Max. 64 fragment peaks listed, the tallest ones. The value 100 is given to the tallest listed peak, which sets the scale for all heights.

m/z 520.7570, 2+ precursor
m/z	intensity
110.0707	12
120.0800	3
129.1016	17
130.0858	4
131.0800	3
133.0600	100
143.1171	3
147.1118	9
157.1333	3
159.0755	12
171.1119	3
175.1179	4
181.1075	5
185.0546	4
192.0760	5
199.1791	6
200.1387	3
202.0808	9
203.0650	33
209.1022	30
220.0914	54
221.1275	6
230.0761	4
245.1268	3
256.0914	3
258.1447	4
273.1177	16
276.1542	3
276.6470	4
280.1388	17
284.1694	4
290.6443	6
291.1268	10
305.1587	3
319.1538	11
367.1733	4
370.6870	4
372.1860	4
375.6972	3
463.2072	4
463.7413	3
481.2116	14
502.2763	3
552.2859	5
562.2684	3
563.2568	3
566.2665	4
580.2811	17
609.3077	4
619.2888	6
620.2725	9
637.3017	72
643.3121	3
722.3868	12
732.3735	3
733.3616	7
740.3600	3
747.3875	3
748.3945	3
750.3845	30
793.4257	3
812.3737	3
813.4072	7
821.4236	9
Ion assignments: 133.0600 [y1 +N], 220.0914 [y2 +S], 291.1268 [y3 +A], 209.1022 [b2 +AH], 280.1388 [b3 +A], 367.1733 [b4 +S], 481.2116 [b5 +N], 580.2811 [b6 +V], 290.6443 [b6^2], 637.3017 [b7 +G], 319.1538 [b7^2], 750.3845 [b8 +I], 375.6972 [b8^2], 821.4236 [b9 +A], 202.0808 [y2-H2O], 203.0650 [y2-NH3], 273.1177 [y3-H2O], 463.2072 [b5-H2O], 562.2684 [b6-H2O], 563.2568 [b6-NH3], 619.2888 [b7-H2O], 620.2725 [b7-NH3], 732.3735 [b8-H2O], 733.3616 [b8-NH3], 181.1075 [a2], 552.2859 [a6], 609.3077 [a7], 722.3868 [a8], 793.4257 [a9], 131.0800 [AS-CO internal], 143.1171 [GI-CO internal], 159.0755 [AS internal], 171.1119 [GI internal], 372.1860 [ASNV internal], 110.0707 [imm H]
Suggested sequence: AHASNVGIASN (99%)
Elemental formula: C42H69N15O16
Theoretical neutral mass: 1039.5047 Da
Cleavages seen: 9 of 10
Observed mass: 1039.499 Da
Peptide ends: one end was not made by the enzyme

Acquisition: Digested with trypsin. The peptide ions were fragmented by HCD; the mass spectrometer was Orbitrap Exploris 480.